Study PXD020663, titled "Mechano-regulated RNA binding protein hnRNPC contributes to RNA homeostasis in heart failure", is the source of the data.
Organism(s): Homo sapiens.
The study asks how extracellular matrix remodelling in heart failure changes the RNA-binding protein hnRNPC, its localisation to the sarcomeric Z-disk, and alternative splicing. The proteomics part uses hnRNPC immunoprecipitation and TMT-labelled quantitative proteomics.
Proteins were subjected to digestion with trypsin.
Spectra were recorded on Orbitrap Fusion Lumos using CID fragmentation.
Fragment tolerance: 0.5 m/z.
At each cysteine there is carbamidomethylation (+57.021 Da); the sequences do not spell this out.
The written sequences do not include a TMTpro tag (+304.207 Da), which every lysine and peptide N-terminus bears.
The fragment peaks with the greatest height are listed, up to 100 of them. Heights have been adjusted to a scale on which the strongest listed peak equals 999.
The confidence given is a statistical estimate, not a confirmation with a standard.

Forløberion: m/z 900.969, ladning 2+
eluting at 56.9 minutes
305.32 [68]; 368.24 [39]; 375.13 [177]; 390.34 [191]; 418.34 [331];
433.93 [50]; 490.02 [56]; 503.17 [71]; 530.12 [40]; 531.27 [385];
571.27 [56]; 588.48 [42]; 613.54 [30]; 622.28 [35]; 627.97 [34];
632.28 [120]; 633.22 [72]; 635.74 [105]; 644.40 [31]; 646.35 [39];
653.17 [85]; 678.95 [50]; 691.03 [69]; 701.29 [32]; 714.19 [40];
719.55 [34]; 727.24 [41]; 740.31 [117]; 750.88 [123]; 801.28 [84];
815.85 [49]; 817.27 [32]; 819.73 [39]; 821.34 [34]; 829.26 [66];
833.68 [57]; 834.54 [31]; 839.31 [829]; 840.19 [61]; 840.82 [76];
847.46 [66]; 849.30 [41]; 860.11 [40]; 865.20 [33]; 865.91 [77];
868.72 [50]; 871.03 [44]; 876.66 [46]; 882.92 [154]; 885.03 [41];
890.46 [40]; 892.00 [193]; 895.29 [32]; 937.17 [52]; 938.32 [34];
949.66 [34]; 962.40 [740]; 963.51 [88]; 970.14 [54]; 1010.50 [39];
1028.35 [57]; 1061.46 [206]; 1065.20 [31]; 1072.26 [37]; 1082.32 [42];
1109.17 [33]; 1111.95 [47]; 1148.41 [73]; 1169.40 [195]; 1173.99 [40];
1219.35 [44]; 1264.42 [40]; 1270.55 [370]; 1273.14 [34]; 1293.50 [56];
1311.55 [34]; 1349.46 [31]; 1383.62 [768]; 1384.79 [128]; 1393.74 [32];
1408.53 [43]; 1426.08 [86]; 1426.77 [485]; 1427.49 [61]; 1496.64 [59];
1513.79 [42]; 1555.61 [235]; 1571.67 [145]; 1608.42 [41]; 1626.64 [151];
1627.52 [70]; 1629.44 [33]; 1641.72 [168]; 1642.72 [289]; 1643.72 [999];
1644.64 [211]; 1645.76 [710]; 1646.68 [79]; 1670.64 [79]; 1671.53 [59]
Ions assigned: 375.13 is y3+, 490.02 is y4+, 653.17 is y5+, 740.31 is y6+, 839.31 is y7+, 1082.32 is y9+, 1169.40 is y10+, 1270.55 is y11+, 635.74 is y11++, 1383.62 is y12+, 418.34 is b1+, 531.27 is b2+, 632.28 is b3+, 719.55 is b4+, 847.46 is b5+, 962.40 is b6+, 1061.46 is b7+, 1311.55 is b9+, 1426.77 is b10+, 1555.61 is b11+, 1626.64 is b12+, 821.34 is y7-H2O+, 701.29 is b4-H2O+, 1293.50 is b9-H2O+, 1408.53 is b10-H2O+, 390.34 is a1+, 503.17 is a2+, 892.00 is precursor-H2O++, 840.19 is y7+ M+1, 963.51 is b6+ M+1, 1384.79 is y12+ M+1, 1627.52 is b12+ M+1
Leading candidate: LLTSQDVSYDEAR
Conf.: firm
Mods: only the fixed ones
Calculated mass: 1799.9226 Da
Intensity explained: 53%
Bond coverage: 12 of 12
Species: Homo sapiens
Order not fixed by the main ion series: none